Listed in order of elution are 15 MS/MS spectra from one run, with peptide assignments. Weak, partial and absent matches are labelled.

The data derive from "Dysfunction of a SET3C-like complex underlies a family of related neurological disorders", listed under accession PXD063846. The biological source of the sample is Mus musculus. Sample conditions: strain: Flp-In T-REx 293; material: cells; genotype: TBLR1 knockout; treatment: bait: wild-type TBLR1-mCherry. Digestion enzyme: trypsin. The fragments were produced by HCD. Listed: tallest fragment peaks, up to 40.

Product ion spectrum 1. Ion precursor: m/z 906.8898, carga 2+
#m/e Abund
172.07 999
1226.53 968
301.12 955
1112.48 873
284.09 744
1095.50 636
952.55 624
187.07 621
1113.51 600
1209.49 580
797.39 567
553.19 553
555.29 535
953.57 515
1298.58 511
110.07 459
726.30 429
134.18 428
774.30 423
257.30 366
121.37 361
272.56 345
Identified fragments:
y5+	555.29
y8+ +NGA	797.39
y11+ +GEE	1112.48
y12+ +N	1226.53
b2+ +NG	172.07
b3+ +E	301.12
y2-NH3+	187.07
y12-NH3+	1209.49
b3-NH3+	284.09
immonium H	110.07
Call: NGENTANGEENGAHTIAN - 90%
Chemical formula: C70H109N25O32
Error: -1.1 ppm

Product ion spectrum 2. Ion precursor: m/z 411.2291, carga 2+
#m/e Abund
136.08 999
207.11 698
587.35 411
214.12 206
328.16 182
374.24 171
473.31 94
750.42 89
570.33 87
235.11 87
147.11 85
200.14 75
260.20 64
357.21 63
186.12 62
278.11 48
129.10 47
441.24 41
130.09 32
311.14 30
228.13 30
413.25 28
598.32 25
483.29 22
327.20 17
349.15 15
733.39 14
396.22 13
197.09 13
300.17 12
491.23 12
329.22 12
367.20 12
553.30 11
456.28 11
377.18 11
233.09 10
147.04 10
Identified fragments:
y1+ +K	147.11
y2+ +L	260.20
y3+ +N	374.24
y4+ +V	473.31
y5+ +N	587.35
b2+ +FS	235.11
b3+ +N	349.15
y1-H2O+	129.10
y1-NH3+	130.09
y3-NH3+	357.21
y4-NH3+	456.28
y5-NH3+	570.33
a2+	207.11
internal-NV-CO	186.12
internal-NL-CO	200.14
internal-NV	214.12
internal-NL	228.13
internal-VNL	327.20
internal-NVN	328.16
internal-NVNL	441.24
Call: FSNVNLK - 99%
Chemical formula: C37H60N10O11
Error: -0.8 ppm

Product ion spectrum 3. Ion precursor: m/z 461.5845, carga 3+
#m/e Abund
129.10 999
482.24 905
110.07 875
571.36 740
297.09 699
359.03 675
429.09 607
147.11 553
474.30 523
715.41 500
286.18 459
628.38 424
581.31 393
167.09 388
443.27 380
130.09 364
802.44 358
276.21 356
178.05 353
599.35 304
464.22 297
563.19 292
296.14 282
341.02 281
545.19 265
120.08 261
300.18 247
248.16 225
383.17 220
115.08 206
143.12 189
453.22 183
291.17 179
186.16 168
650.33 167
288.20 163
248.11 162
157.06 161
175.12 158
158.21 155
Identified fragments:
y1+ +R	175.12
y2+ +L	288.20
y4+ +SV	474.30
y5+ +P	571.36
y5++	286.18
y6+ +G	628.38
y7+ +S	715.41
y8+ +S	802.44
b2+ +H(+57.02)T	296.14
b3+ +S	383.17
b4+ +V	482.24
b5+ +V	581.31
b4-H2O+	464.22
b6-H2O+	650.33
a1+	167.09
immonium H	110.07
Call: H(+57.02)TSVVSSGPSVLR - 40%; else (+57.02)-HTSVVSSGPSVLR - 30%; else anything else - 30%

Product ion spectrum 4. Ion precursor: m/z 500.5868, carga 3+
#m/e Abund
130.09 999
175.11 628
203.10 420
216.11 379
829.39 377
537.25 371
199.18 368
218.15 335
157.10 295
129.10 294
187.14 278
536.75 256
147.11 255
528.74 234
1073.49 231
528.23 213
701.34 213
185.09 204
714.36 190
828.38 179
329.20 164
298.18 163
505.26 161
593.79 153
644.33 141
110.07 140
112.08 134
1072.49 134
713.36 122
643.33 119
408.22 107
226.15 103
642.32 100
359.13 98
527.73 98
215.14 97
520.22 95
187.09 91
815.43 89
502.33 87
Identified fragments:
y1+ +K	147.11
y2+ +A	218.15
y5+ +TGE	505.26
y6+ +H	642.32
y7+ +A	713.36
b2+ +TT	203.10
y1-H2O+	129.10
y1-NH3+	130.09
y9-NH3++	527.73
b2-H2O+	185.09
b3-H2O+	298.18
a2+	175.11
immonium H	110.07
Call: TTIIWD(+57.02)AHTGEAK - 25%; else anything else - 75%

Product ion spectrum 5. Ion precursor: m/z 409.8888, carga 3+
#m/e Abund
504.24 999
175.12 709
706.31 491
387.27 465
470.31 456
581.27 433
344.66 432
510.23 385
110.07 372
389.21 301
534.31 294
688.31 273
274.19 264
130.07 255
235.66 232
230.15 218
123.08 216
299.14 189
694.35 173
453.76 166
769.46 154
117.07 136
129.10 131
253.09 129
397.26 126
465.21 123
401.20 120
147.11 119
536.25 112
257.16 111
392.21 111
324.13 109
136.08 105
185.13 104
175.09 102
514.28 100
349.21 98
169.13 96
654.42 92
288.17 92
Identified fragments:
y1+ +R	175.12
y2+ +V	274.19
y3+ +I	387.27
y4+ +M(+15.99)	534.31
b4+	510.23
b5+ +A	581.27
b6+ +I	694.35
y2-NH3+	257.16
y4-CH4SO+	470.31
y6-CH4SO+	654.42
a1+	117.07
a2+	230.15
internal-HDA	324.13
immonium H	110.07
Call: (+57.02)-SLHDAIM(+15.99)IVR - 35%; else SLH(+57.02)DAIM(+15.99)IVR - 30%; else SLHD(+57.02)AIM(+15.99)IVR - 10%; else anything else - 25%

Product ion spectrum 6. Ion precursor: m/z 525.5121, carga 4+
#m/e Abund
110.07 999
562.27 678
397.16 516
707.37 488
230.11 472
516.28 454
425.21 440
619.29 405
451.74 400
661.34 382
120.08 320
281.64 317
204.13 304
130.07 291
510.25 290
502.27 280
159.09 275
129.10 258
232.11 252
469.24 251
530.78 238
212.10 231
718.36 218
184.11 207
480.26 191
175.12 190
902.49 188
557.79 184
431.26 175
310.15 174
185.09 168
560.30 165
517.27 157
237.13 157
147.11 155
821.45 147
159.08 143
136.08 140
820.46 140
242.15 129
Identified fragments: no assignments
Call: none found

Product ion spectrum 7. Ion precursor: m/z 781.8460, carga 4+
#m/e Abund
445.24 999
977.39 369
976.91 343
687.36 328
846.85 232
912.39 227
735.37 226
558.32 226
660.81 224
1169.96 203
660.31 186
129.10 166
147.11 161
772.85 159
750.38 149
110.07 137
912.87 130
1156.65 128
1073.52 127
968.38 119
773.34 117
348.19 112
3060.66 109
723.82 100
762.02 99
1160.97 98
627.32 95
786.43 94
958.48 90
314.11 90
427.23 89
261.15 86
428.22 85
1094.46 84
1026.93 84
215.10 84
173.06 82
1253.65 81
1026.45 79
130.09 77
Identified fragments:
y1+ +K	147.11
y2+ +N	261.15
y3+ +S	348.19
y4+ +P	445.24
y5+ +I	558.32
y6+ +E	687.36
y7+ +V	786.43
y9+ +GD	958.48
y10+ +D	1073.52
b14++	723.82
b16++ +DM	846.85
b17++ +M	912.39
b18++ +E	976.91
b19++ +V	1026.45
b22++ +DGD	1169.96
y1-H2O+	129.10
y1-NH3+	130.09
y4-H2O+	427.23
y14-H2O++	773.34
b18-NH3++	968.38
b22-H2O++	1160.97
internal-DG	173.06
internal-VD	215.10
immonium H	110.07
Call: GEENGAHTIANNHTDMMEVDGDVEIPSNK - 90%
Chemical formula: C126H198N38O51S2
Error: +1.3 ppm

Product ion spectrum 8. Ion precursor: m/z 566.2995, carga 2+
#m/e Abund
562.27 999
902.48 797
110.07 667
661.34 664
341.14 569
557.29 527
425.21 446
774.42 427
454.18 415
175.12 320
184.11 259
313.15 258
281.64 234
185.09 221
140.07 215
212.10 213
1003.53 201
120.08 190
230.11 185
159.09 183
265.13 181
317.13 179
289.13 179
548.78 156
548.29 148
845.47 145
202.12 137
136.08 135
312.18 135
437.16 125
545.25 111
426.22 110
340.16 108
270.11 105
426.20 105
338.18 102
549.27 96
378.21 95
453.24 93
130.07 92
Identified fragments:
y1+ +R	175.12
y2+ +Y	338.18
y3+ +S	425.21
y4+ +H	562.27
y5+ +V	661.34
y6+ +L	774.42
y7+ +A	845.47
y8+ +G	902.48
y9+ +T	1003.53
b2+ +QT	230.11
y4-NH3+	545.25
b2-H2O+	212.10
b3-NH3+	270.11
b4-H2O+	340.16
b4-NH3+	341.14
b5-H2O+	453.24
a2+	202.12
prec-H2O++	557.29
immonium H	110.07
immonium Y	136.08
Call: QTGALVHSYR - 99%
Chemical formula: C49H78N16O15
Error: +1.1 ppm

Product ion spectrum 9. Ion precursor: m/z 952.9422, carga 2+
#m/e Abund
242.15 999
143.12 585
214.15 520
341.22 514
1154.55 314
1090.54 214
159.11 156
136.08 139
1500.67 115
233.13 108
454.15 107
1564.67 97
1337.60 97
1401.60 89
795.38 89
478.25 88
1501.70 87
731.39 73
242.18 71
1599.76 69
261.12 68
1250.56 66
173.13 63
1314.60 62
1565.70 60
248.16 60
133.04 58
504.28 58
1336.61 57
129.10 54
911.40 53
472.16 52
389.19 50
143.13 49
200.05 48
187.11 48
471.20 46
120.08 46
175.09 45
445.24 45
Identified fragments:
y2+ +TK	248.16
y4+ +TE	478.25
y10+	1154.55
y12+ +SC(+57.02)	1401.60
y13+ +Y	1564.67
b2+ +(+57.02)-IA	242.15
b3+ +V	341.22
b4+ +Y	504.28
y1-H2O+	129.10
y7-CH4SO+	731.39
y10-CH4SO+	1090.54
y12-CH4SO+	1337.60
y13-CH4SO+	1500.67
a1+	143.12
a2+	214.15
immonium F	120.08
immonium C(cam)	133.04
immonium Y	136.08
Call: (+57.02)-IAVYSC(+57.02)PFDGM(+15.99)ITETK - 40%; else anything else - 60%

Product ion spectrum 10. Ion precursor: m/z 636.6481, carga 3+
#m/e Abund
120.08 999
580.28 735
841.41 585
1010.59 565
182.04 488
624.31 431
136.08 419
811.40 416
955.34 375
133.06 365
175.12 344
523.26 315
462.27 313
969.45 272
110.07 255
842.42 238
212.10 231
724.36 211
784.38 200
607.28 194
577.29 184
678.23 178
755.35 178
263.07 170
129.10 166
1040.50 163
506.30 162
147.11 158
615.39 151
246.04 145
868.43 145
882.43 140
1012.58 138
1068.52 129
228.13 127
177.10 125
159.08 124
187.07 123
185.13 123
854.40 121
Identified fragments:
y1+ +R	175.12
y4+ +STV	462.27
y5+ +D	577.29
y6+ +F	724.36
y7+ +S	811.40
y8+ +A	882.43
y9+ +S	969.45
y10+ +A	1040.50
b2+ +NP	212.10
b6+	624.31
b7+ +M	755.35
b8+ +L	868.43
b6-NH3+	607.28
immonium F	120.08
Call: NPNANLMLASASFDSTVR - 99%
Chemical formula: C80H130N24O28S
Error: +0.9 ppm

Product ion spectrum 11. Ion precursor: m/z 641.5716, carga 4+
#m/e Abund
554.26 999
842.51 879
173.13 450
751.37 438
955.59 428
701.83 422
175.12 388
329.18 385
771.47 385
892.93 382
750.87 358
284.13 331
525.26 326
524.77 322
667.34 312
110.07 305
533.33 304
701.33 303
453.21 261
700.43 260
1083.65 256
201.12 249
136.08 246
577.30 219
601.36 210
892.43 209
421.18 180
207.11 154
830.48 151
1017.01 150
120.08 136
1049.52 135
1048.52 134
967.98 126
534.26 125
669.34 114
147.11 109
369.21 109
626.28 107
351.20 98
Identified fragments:
y1+ +R	175.12
y3+ +YD	453.21
y4+ +T	554.26
y5+ +L	667.34
b12++	701.33
b13++ +V	750.87
b16++ +PAD	892.43
internal-PAD	284.13
immonium H	110.07
immonium Y	136.08
b12++ M+1	701.83
b13++ M+1	751.37
b16++ M+1	892.93
Call: (+42.01)-M(+15.99)LNHAPSVQIHDVPADLLTYDR - 35%; else anything else - 65%

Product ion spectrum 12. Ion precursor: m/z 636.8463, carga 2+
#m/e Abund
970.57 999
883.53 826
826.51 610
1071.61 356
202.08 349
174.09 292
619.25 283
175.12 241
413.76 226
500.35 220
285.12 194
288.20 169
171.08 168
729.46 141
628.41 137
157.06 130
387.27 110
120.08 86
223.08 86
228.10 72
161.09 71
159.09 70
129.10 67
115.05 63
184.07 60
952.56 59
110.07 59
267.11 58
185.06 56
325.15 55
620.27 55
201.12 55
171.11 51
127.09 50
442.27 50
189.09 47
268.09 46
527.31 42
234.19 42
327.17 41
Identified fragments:
y1+ +R	175.12
y2+ +L	288.20
y3+ +V	387.27
y4+ +L	500.35
y5+ +Q	628.41
y6+ +T	729.46
y7+ +P	826.51
y7++	413.76
y8+ +G	883.53
y8++	442.27
y9+ +S	970.57
y10+ +T	1071.61
b2+ +NS	202.08
y9-H2O+	952.56
y10-H2O++	527.31
b2-H2O+	184.07
b2-NH3+	185.06
b3-H2O+	285.12
a2+	174.09
internal-ST-CO	161.09
internal-ST-H2O	171.08
internal-ST	189.09
internal-PTQ	327.17
Call: NSTSGPTQLVLR - 99%
Chemical formula: C53H93N17O19
Error: -4.2 ppm

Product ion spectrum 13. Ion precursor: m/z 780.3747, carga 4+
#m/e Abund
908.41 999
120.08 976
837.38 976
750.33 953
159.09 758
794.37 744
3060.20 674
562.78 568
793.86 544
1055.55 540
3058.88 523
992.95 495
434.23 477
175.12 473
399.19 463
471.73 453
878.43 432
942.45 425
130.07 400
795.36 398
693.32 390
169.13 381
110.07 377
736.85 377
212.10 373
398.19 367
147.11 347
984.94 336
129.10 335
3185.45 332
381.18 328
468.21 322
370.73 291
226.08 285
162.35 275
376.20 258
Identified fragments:
y1+ +R	175.12
y4+ +STA	434.23
y7+ +SGD	693.32
y8+ +G	750.33
y9+ +S	837.38
y10+ +A	908.41
b7+	795.36
b7++	398.19
b8+ +F	942.45
b8++	471.73
b9+ +I	1055.55
b12++ +C(+57.02)AW	736.85
b13++ +N	793.86
b17++	992.95
internal-NP	212.10
internal-PVSD	399.19
immonium H	110.07
immonium F	120.08
immonium W	159.09
Call: RGHESEVFIC(+57.02)AWNPVSDLLASGSGDSTAR - 90%
Chemical formula: C132H204N40O46S
Error: +3.9 ppm

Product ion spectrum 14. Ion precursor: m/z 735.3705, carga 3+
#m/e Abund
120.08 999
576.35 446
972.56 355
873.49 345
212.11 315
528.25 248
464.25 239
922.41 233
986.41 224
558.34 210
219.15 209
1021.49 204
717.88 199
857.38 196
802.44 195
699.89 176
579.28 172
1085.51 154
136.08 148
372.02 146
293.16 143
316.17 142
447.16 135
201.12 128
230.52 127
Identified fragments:
y4+	528.25
y7+ +DVD	857.38
y8+ +E	986.41
b2+ +(+42.01)-LH	293.16
b5+ +LGI	576.35
b7+ +PE	802.44
b8+ +A	873.49
b9+ +V	972.56
y5-CH4SO+	579.28
y8-CH4SO+	922.41
b5-H2O+	558.34
immonium F	120.08
Call: (+42.01)-LHLGIPEAVFVEDVDSFM(+15.99)K - 40%; else anything else - 60%

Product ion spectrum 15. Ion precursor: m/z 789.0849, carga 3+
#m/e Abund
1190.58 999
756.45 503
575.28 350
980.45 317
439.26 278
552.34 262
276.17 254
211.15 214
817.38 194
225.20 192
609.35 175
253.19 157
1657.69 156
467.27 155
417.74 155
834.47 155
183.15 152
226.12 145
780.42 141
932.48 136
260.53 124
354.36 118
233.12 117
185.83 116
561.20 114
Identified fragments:
y2+ +TR	276.17
y5+ +PSD	575.28
y7+ +NQ	817.38
y8+ +Y	980.45
y10+ +PL	1190.58
b2+ +(+26.02)-IL	253.19
b4+ +EG	439.26
b5+ +L	552.34
b6+ +G	609.35
b8+ +PQ	834.47
a2+	225.20
internal-LP-CO	183.15
internal-LP	211.15
internal-PQ	226.12
Call: (+26.02)-ILEGLGPQVELPLYNQPSDTR - 85%; else anything else - 15%
Error: +0.1 ppm